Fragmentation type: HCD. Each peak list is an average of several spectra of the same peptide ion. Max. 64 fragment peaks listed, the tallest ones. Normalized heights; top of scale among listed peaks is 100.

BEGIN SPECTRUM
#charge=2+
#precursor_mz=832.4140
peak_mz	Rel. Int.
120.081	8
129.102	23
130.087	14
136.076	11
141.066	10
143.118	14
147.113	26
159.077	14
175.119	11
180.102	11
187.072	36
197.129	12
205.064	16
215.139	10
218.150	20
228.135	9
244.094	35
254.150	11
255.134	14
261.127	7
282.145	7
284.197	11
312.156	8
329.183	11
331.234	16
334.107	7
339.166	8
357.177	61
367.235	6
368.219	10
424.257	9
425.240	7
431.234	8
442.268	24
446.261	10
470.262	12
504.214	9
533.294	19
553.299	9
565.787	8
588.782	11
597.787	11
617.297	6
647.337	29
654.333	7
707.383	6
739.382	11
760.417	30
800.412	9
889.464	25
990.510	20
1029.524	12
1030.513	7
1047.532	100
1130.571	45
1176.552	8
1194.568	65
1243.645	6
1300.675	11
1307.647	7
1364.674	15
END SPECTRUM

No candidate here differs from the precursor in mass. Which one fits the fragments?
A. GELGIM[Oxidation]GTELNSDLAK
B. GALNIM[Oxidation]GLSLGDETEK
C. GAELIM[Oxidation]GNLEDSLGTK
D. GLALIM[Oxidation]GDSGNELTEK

A fits best.

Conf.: 0.99
Matched peaks:
y1-H2O	129.102
y1-NH3	130.087
y1	147.113
a2	159.077
b2	187.072
M[Oxidation]G internal	205.064
y2	218.150
LN internal	228.135
IM[Oxidation] internal	261.127
b3-H2O	282.145
LGI internal	284.197
a4	329.183
y3	331.234
b4-H2O	339.166
b4	357.177
LGIM[Oxidation] internal	431.234
a5	442.268
y4	446.261
b5	470.262
y5	533.294
b6-CH4SO	553.299
y11-CH4SO++	565.787
y11-H2O++	588.782
y11++	597.787
b6	617.297
y6	647.337
y12++	654.333
y14-CH4SO++	707.383
y14++	739.382
y7	760.417
parent-CH4SO++	800.412
y8	889.464
y9	990.510
y10-H2O	1029.524
y10-NH3	1030.513
y10	1047.532
y11-CH4SO	1130.571
y11-H2O	1176.552
y11	1194.568
y12-CH4SO	1243.645
y13-CH4SO	1300.675
y12	1307.647
y13	1364.674